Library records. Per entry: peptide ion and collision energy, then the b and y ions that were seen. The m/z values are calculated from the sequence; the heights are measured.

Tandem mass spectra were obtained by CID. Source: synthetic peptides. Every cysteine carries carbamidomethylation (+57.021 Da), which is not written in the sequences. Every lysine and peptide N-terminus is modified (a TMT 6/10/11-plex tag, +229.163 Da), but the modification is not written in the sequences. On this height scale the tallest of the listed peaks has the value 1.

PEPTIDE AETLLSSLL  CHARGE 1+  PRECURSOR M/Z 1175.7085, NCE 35
[
430.250:0.08 "b2"
531.298:0.16 "b3"
644.382:0.36 "b4"
645.418:0.01 "y6"
757.466:0.53 "b5"
844.498:0.66 "b6"
931.530:0.53 "b7"
1044.614:1.00 "b8"
]

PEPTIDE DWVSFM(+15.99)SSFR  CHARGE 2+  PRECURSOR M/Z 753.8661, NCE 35
[
322.187:0.06 "y2"
345.197:1.00 "b1"
409.219:0.06 "y3"
496.251:0.12 "y4"
531.276:0.48 "b2"
630.345:0.68 "b3"
643.287:0.07 "y5"
717.377:0.30 "b4"
790.355:0.08 "y6"
864.445:0.22 "b5"
877.387:0.49 "y7"
976.456:0.23 "y8"
1011.481:0.24 "b6"
1098.513:0.43 "b7"
1162.535:0.72 "y9"
1185.545:0.13 "b8"
1332.613:0.14 "b9"
]

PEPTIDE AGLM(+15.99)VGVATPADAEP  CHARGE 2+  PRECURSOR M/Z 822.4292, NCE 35
[
301.207:0.02 "b1"
316.150:0.01 "y3"
358.229:0.01 "b2"
431.177:0.01 "y4"
471.313:0.03 "b3"
502.214:0.04 "y5"
599.267:0.19 "y6"
618.348:0.07 "b4"
700.315:0.37 "y7"
717.417:0.11 "b5"
771.352:0.13 "y8"
774.438:0.12 "b6"
873.507:0.39 "b7"
927.442:0.04 "y10"
944.544:0.56 "b8"
1026.510:0.02 "y11"
1045.591:1.00 "b9"
1142.644:0.03 "b10"
1213.681:0.03 "b11"
1328.708:0.03 "b12"
1399.745:0.08 "b13"
1528.788:0.04 "b14"
]

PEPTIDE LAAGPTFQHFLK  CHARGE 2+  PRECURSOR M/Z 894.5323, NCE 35
[
343.254:0.61 "b1"
376.276:0.61 "y1"
414.291:0.87 "b2"
485.328:0.85 "b3"
489.360:0.59 "y2"
524.811:0.05 "y6 2+"
542.350:0.65 "b4"
575.335:0.01 "y7 2+"
576.822:0.21 "b9 2+"
623.861:0.14 "y8 2+"
636.428:0.89 "y3"
639.403:0.03 "b5"
650.356:0.17 "b10 2+"
652.372:0.28 "y9 2+"
687.890:0.16 "y10 2+"
706.898:0.09 "b11 2+"
723.409:0.49 "y11 2+"
740.450:0.31 "b6"
773.487:0.79 "y4"
901.546:0.13 "y5"
1015.577:0.69 "b8"
1048.614:0.28 "y6"
1149.662:0.09 "y7"
1152.636:0.46 "b9"
1246.715:0.83 "y8"
1299.705:0.34 "b10"
1303.736:1.00 "y9"
1374.773:0.65 "y10"
1412.789:0.47 "b11"
1445.810:0.59 "y11"
]

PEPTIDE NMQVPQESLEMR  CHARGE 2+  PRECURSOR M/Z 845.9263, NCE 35
[
306.159:0.18 "y2"
344.213:0.17 "b1"
435.202:0.02 "y3"
475.254:0.19 "b2"
548.286:0.03 "y4"
603.312:0.61 "b3"
635.318:0.27 "y5"
674.323:0.19 "y11 2+"
702.381:0.77 "b4"
764.361:0.10 "y6"
799.433:0.04 "b5"
892.419:0.06 "y7"
927.492:0.05 "b6"
989.472:1.00 "y8"
1056.535:0.21 "b7"
1088.541:0.18 "y9"
1143.567:0.02 "b8"
1216.599:0.17 "y10"
1256.651:0.03 "b9"
1347.640:0.14 "y11"
1385.693:0.14 "b10"
1516.734:0.05 "b11"
]

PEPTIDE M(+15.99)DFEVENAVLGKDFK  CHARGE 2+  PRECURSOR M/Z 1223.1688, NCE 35
[
523.344:1.00 "y2"
962.000:0.20 "b13 2+"
977.556:1.00 "y13 2+"
1035.535:0.20 "b14 2+"
1052.651:1.00 "y5"
1165.734:0.80 "y6"
1181.535:0.60 "b8"
1264.803:0.40 "y7"
1280.603:0.20 "b9"
1335.840:0.20 "y8"
1393.687:0.20 "b10"
1449.883:0.40 "y9"
1450.708:0.20 "b11"
1578.926:0.40 "y10"
1677.994:0.20 "y11"
1922.993:0.40 "b13"
1954.105:0.20 "y13"
]